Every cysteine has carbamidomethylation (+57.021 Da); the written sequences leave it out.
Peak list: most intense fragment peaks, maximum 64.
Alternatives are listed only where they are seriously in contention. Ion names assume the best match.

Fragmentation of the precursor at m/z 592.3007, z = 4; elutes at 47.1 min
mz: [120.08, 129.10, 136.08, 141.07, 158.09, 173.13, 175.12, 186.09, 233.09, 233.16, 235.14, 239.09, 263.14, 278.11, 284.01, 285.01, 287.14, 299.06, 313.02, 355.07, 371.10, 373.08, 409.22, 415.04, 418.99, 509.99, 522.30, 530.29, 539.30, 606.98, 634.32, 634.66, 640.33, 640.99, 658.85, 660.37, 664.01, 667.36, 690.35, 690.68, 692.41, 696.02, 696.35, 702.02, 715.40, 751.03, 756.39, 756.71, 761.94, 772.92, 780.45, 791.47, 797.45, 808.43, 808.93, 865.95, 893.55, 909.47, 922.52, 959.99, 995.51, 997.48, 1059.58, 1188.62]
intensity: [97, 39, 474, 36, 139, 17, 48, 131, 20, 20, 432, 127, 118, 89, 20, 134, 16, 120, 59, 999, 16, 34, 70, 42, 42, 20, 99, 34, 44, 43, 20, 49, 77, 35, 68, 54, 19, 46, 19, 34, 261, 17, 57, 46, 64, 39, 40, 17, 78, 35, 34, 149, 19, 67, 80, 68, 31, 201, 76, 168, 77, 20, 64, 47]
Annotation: y1 +R (175.12), y3 +FS (409.22), y4 +I (522.30), y6 +GI (692.41), y7 +V (791.47), y8 +M (922.52), y9 +H (1059.58), y9²⁺ (530.29), y10 +E (1188.62), y11²⁺ +K (658.85), y12²⁺ +L (715.40), y13²⁺ +D (772.92), y14²⁺ +A (808.43), y15²⁺ +D (865.95), y16²⁺ +S (909.47), y17²⁺ +T (959.99), y17³⁺ (640.33), y18²⁺ +A (995.51), y18³⁺ (664.01), y19³⁺ +N (702.02), b2 +VY (263.14), y1-NH3 (158.09), a2 (235.14), NA internal (186.09), YN internal (278.11), NAT internal (287.14), immonium F (120.08), immonium Y (136.08), y14²⁺ isotope (808.93)
Assignment: VYNATSDADLKEHMVGIIFSR (very strong, 99%)
Mods: none
Elemental formula: C104H164N28O33S
Mass error: +0.0 ppm
Share of listed intensity explained: 58%
Bonds covered: 17 of 20
Order taken from the database: V1-Y2, G16-I17, F19-S20

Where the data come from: Sample source (organism): Homo sapiens. Digested with trypsin. Fragmentation: HCD.